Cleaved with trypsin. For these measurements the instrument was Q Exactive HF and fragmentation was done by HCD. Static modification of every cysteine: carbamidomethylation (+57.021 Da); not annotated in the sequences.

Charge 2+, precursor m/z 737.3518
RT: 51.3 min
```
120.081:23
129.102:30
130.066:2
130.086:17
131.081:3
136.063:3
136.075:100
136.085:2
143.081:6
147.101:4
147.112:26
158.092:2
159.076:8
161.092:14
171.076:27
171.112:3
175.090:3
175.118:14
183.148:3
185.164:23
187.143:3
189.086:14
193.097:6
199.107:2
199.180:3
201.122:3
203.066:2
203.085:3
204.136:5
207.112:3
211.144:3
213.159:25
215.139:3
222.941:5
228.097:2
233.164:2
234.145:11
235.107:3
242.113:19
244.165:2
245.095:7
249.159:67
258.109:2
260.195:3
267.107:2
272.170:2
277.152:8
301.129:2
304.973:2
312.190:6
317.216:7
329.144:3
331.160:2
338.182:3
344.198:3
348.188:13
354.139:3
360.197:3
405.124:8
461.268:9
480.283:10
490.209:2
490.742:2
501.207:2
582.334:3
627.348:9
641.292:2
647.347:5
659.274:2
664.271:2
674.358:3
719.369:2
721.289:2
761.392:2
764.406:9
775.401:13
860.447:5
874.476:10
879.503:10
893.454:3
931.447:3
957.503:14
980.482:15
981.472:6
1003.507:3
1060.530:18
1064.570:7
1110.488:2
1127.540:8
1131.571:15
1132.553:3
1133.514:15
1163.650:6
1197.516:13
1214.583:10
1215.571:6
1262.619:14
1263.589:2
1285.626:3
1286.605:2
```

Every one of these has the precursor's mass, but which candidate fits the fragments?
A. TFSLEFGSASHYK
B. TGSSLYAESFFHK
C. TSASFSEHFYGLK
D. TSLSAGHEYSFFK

C - TSASFSEHFYGLK.

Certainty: 99%
Peaks accounted for: 136.075 immonium Y, 129.102 y1-H2O, 171.076 b2-H2O, 147.112 y1, 120.081 immonium F, 242.113 b3-H2O, 130.086 y1-NH3, 980.482 y8, 161.092 a2, 189.086 b2, 480.283 y4, 1214.583 y10, 627.348 y5, 764.406 y6, 1127.540 y9, 317.216 y3, 354.139 int SEH, 329.144 b4-H2O, 893.454 y7, 260.195 y2, 1285.626 y11, 490.742 y8 2+, 501.207 int FSEH
Likely co-fragmented peptide: LVMAGEVTNSLGQR, 2+, precursor 737.88. Ions: 175.118 y1, 213.159 b2, 344.198 b3, 360.197 y3, 674.358 y6, 775.401 y7, 874.476 y8, 1003.507 y9, 1060.530 y10, 1131.571 y11, 1262.619 y12